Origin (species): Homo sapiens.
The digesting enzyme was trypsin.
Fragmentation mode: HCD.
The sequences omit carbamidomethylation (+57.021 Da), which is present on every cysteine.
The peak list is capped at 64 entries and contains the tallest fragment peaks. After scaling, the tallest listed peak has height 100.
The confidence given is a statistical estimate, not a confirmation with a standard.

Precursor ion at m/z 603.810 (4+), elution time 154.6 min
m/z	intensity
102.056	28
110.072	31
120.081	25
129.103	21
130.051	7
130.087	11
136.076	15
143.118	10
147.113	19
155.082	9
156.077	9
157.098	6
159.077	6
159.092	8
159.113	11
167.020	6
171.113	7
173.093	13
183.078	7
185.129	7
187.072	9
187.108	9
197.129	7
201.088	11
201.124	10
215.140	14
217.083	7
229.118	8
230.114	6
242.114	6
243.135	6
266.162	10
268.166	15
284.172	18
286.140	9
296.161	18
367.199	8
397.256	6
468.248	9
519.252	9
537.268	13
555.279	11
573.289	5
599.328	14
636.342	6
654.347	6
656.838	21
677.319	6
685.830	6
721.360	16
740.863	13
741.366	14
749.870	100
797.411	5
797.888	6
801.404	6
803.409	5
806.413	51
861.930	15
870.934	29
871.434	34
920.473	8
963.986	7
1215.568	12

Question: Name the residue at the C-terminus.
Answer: That is lysine (K).

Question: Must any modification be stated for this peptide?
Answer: The answer is no.

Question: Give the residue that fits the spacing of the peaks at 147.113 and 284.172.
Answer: Between the peaks lies a gap of 137.059, matching histidine (H), for which the residue mass is 137.059.

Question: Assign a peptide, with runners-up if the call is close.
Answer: EAIATSVELGEDWERTEVLHK (prob. 0.99)

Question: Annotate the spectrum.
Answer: y1 at 147.113, y2 at 284.172, y3 at 397.256, y9++ at 599.328, y10++ at 656.838, y11++ at 721.360, y12++ at 749.870, y13++ at 806.413, y14++ at 870.934, y15++ at 920.473, y16++ at 963.986, b2 at 201.088, b6 at 573.289, b8 at 801.404, b12 at 1215.568, y1-H2O at 129.103, y1-NH3 at 130.087, y2-H2O at 266.162, y12-H2O++ at 740.863, y13-H2O++ at 797.411, y14-H2O++ at 861.930, b2-H2O at 183.078, b3-H2O at 296.161, b4-H2O at 367.199, b5-H2O at 468.248, b6-H2O at 555.279, b7-H2O at 654.347, a1 at 102.056, a2 at 173.093, int LG-CO at 143.118, int GE-CO at 159.077, int SV-CO at 159.113, int LG at 171.113, int AI at 185.129, int GE at 187.072, int SV at 187.108, int VE-CO at 201.124, int EL-CO at 215.140, int VE at 229.118, int EL at 243.135, H immonium at 110.072, W immonium at 159.092, y12-H2O++ isotope at 741.366, y14++ isotope at 871.434